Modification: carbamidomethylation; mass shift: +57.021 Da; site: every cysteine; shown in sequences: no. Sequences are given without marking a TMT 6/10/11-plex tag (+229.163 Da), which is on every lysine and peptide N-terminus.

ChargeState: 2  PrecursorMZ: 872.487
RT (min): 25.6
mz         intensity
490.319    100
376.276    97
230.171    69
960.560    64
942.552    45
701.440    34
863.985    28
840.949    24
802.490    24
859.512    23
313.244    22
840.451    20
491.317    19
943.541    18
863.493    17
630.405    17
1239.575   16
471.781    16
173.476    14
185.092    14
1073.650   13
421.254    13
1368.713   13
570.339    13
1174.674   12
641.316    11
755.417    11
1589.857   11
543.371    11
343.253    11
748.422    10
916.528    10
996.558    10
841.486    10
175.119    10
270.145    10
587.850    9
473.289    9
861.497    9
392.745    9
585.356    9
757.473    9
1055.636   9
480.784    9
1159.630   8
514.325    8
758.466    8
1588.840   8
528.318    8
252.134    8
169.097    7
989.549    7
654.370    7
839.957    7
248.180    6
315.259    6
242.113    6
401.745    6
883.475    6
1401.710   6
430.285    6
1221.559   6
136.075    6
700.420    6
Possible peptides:
- LNQYLQTYDK | confident, 99%
Calculated mass: 1742.9609 Da
Matched intensity: 32%
Backbone bonds with an ion: 7 of 9
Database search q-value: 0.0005
Protein's organism: Chlamydomonas reinhardtii
Stretches of unproven order: N2-Q3, Y8-D9
Ions assigned: Imm-Y 136.08; intact tag 230.17; a1+ 315.26; b1+ 343.25; y1+ 376.28; y2-H2O+ 473.29; b3+ 585.36; y3+ 654.37; b4+ 748.42; y4+ 755.42; b5+ 861.50; precursor-H2O++ 863.49; precursor-NH3++ 863.99; y5+ 883.48; b6+ 989.55; y6+ 996.56; y7+ 1159.63; b9+ 1368.71; y9+ 1401.71

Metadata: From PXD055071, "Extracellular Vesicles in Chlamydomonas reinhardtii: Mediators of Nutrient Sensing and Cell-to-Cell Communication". Sample species: Chlamydomonas reinhardtii. The study examines extracellular vesicles released by the green microalga Chlamydomonas reinhardtii at different growth stages and under nitrogen depletion. EV proteomes were compared across logarithmic growth, nitrogen depletion and plateau (stationary) stage cultures, each in triplicate. Experimental condition: material: extracellular vesicles from culture medium. Peptides were generated by digestion with trypsin. Mass spectrometer: Orbitrap Fusion. Fragmentation method: HCD.